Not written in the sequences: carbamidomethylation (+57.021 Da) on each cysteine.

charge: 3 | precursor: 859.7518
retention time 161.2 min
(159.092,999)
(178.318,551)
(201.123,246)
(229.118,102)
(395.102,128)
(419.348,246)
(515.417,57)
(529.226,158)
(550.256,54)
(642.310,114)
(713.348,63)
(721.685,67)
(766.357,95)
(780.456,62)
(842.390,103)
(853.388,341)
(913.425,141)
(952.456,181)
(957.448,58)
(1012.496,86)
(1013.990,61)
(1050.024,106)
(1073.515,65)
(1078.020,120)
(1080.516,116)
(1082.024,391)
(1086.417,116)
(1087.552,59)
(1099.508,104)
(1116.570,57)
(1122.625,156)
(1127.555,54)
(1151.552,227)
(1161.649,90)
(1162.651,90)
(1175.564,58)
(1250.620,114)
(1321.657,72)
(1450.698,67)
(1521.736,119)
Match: DIWPSSQEIAEAVAQVSTSM[Oxidation]FHK
Confidence: confident, 99%
PTMs: oxidation on M20 | Monoisotopic mass: 2576.2217 Da | Explained intensity: 60% | Backbone bonds with an ion: 11 of 22 | Precursor neutral mass: 2576.234 Da | Stretches of unproven order: D1-I2, P4-I9, T18-K23
Labelled peaks:
  766.357 y6
  853.388 y7
  952.456 y8
  1080.516 y9
  1151.552 y10
  1250.620 y11
  1321.657 y12
  1450.698 y13
  1521.736 y14
  1082.024 y20++
  721.685 y20+++
  229.118 b2
  1087.552 y10-CH4SO
  1050.024 y20-CH4SO++
  1073.515 y20-NH3++
  201.123 a2
  529.226 internal PSSQE
  642.310 internal PSSQEI
  159.092 imm(W)

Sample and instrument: Conditions of this sample: organism: Homo sapiens; method: Orbitrap Fusion Lumos, trypsin digest, EThcD. The proteins had been digested by trypsin. Dissociation method: HCD.